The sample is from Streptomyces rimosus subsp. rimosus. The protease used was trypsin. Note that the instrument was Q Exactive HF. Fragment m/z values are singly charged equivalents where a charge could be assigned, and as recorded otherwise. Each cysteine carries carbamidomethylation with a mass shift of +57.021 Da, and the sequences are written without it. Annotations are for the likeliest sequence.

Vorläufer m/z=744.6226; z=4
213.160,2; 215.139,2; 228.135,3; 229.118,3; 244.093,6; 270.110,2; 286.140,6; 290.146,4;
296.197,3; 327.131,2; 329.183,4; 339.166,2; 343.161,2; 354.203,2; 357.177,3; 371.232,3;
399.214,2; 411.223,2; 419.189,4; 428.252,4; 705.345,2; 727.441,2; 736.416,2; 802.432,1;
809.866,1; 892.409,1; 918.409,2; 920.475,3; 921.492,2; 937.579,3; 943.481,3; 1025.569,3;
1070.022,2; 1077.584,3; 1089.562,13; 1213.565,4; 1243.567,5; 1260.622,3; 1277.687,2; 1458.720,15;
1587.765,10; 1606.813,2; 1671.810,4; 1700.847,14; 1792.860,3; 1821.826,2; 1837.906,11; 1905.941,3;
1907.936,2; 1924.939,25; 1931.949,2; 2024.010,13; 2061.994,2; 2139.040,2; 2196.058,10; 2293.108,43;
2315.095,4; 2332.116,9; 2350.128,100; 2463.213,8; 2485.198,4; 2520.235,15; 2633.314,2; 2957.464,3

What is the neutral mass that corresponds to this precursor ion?
2974.461 Da [(m/z − 1.00728) × 4].

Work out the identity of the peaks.
290.146 → y2
419.189 → y3
1458.720 → y12
1587.765 → y13
1700.847 → y14
1837.906 → y15
1924.939 → y16
2024.010 → y17
2139.040 → y18
1070.022 → y18^2
2196.058 → y19
2293.108 → y20
2350.128 → y21
2463.213 → y22
2520.235 → y23
1260.622 → y23^2
2633.314 → y24
286.140 → b3
343.161 → b4
2332.116 → y21-H2O
215.139 → int. TL
228.135 → int. GLG
244.093 → int. DQ
270.110 → int. PGD
327.131 → int. GPGD
357.177 → int. GEGL

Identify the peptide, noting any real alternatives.
VGEGLGIGPGDVSHLEPLRDQTLTDEDR, near certain

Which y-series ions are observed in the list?
y2, y3, y12, y13, y14, y15, y16, y17, y18, y19, y20, y21, y22, y23 and y24.

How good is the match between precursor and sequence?
We calculate m/z 744.6231, so the error is -0.6 ppm.

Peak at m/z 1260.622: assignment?
That's y23^2 at m/z 1260.622, in other words the last 23 residues (GIGPGDVSHLEPLRDQTLTDEDR), charge 2+.

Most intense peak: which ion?
mz=2350.128; ion=y21; description=the last 21 residues (GPGDVSHLEPLRDQTLTDEDR), charge 1+